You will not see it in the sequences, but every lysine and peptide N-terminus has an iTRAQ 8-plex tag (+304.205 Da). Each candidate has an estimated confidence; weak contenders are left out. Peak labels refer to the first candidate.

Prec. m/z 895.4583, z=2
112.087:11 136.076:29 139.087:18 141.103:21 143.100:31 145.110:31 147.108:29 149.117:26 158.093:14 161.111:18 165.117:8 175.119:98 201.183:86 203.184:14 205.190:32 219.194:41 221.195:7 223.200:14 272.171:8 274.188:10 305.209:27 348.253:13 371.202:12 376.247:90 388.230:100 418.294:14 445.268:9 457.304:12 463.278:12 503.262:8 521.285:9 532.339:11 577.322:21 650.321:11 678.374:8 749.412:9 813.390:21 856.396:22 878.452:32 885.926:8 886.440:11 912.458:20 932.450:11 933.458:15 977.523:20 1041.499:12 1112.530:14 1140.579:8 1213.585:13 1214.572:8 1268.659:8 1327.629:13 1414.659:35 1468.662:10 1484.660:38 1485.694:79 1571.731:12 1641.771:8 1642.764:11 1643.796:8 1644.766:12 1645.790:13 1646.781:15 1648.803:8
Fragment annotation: y1+ +R = 175.119 | y2+ +V = 274.188 | y3+ +N = 388.230 | y4+ +D = 503.262 | y5+ +F = 650.321 | y6+ +Y = 813.390 | y7+ +V = 912.458 | y8+ +E = 1041.499 | y9+ +A = 1112.530 | y10+ +T = 1213.585 | y11+ +N = 1327.629 | y12+ +S = 1414.659 | b1+ +A = 376.247 | b2+ +S = 463.278 | b3+ +N = 577.322 | b4+ +T = 678.374 | b5+ +A = 749.412 | b6+ +E = 878.452 | b7+ +V = 977.523 | b8+ +Y = 1140.579 | y1-NH3+ = 158.093 | y3-NH3+ = 371.202 | b2-H2O+ = 445.268 | a1+ = 348.253 | prec-H2O++ = 886.440 | imm R-NH3 = 112.087 | imm Y = 136.076
First choice: ASNTAEVYFDNVR
Chance of being right: 0.99
Modified residues: only the fixed ones | Chemical formula: C71[13C]7H120N21[15N]O26 | Monoisotopic mass: 1788.8949 Da | Explained intensity: 47% | Cleavages seen: 12 of 12 | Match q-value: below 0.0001 | From protein: Very long-chain specific acyl-CoA dehydrogenase, mitochondrial (A0A3Q1EQF4) | Species: Acanthochromis polyacanthus | Order not fixed by the main ion series: none

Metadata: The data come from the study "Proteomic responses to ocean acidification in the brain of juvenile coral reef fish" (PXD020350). The sample comes from Acanthochromis polyacanthus. Experimental condition: material: whole brain; time: juvenile, 5 weeks old; extract: protein, tryptic peptides, SCX fractionated; mixed channels: control and elevated CO2 (short-term, long-term, inter-generational) for sensitive and tolerant parental phenotypes. Cleaved with trypsin. MS used: Q Exactive HF.